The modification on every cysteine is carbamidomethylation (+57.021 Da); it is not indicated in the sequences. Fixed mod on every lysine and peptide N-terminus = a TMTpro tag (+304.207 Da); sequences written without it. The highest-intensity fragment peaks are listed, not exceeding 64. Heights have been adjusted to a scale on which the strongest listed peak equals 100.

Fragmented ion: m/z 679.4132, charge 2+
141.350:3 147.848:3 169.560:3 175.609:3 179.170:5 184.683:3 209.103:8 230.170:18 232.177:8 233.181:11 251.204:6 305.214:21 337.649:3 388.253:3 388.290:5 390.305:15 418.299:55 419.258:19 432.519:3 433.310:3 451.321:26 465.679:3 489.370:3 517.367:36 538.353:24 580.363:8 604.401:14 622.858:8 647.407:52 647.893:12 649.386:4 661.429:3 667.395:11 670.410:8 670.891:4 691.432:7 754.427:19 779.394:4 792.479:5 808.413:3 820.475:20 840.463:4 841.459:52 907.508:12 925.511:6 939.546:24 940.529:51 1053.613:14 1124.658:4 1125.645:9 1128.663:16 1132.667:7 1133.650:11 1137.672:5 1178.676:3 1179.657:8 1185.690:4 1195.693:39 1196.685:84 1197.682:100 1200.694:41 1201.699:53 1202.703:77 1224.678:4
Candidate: LVSSESK (99%)
Theoretical neutral mass: 1356.8110 Da
Mass error: +0.6 ppm
Bonds covered: 6 of 6
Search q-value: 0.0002
From protein: Wolframin (Wfs1, P56695)
Residues: 234-240
Taxon: Mus musculus
Measured neutral mass: 1356.812 Da
Marked peaks: 305.21 is whole tag, 390.31 is a1, 418.30 is b1, 433.31 is y1-H2O, 451.32 is y1, 489.37 is a2, 517.37 is b2, 538.35 is y2, 604.40 is b3, 649.39 is y3-H2O, 667.40 is y3, 670.41 is p-H2O^2+, 691.43 is b4, 754.43 is y4, 792.48 is a5, 820.48 is b5, 841.46 is y5, 907.51 is b6, 940.53 is y6

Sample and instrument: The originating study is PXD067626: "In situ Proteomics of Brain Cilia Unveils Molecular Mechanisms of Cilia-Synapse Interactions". Sample from Mus musculus. Sample details: extract: streptavidin-enriched biotinylated proteins; fraction: fraction 6. Enzymatic digestion was performed using trypsin. Fragmentation used: HCD.